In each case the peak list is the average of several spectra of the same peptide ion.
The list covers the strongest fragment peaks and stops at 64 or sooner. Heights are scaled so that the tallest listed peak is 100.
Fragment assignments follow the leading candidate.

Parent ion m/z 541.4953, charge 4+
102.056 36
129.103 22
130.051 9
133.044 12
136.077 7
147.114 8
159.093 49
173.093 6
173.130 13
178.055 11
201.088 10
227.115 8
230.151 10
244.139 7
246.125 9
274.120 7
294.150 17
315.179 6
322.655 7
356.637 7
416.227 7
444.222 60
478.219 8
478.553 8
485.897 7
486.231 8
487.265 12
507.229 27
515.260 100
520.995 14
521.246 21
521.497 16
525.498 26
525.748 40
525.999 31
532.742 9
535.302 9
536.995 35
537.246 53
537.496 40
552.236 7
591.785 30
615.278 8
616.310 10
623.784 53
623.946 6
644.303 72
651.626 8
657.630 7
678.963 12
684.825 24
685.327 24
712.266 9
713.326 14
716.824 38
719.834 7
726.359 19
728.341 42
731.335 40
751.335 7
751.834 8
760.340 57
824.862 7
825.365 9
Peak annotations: 147.114 y1, 294.150 y2, 552.236 y4, 712.266 y5, 356.637 y5++, 623.784 y9++, 716.824 y10++, 478.219 y10+++, 760.340 y11++, 507.229 y11+++, 824.862 y12++, 244.139 b2, 315.179 b3, 444.222 b4, 515.260 b5, 644.303 b6, 322.655 b6++, 731.335 b7, 726.359 b12++, 623.946 b15+++, 129.103 y1-H2O, 230.151 y2-CH4SO, 591.785 y9-CH4SO++, 684.825 y10-CH4SO++, 728.341 y11-CH4SO++, 751.335 y11-H2O++, 751.834 y11-NH3++, 227.115 b2-NH3, 713.326 b7-H2O, 416.227 a4, 487.265 a5, 616.310 a6, 525.498 parent-CH4SO++++, 536.995 parent-H2O++++, 537.246 parent-NH3++++, 173.093 internal AE-CO, 201.088 internal AE, 246.125 internal SW-CO, 274.120 internal SW, 535.302 internal YRSK, 102.056 imm. E, 133.044 imm. C(cam), 136.077 imm. Y, 159.093 imm. W, 478.553 y10+++ M+1, 525.748 parent-CH4SO++++ M+1, 525.999 parent-CH4SO++++ M+2, 537.496 parent-NH3++++ M+1, 685.327 y10-CH4SO++ M+1, 825.365 y12++ M+1
Rank 1: SRAEAESWYRSKC[Carbamidomethyl]EEM[Oxidation]K
P(correct): 99%
Modifications: carbamidomethylation on C13 and oxidation on M16
Formula: C89H139N27O32S2
Calculated mass: 2161.9521 Da
Backbone bonds with an ion: 11 of 16

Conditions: Source species: Homo sapiens. Fragmentation mode: HCD.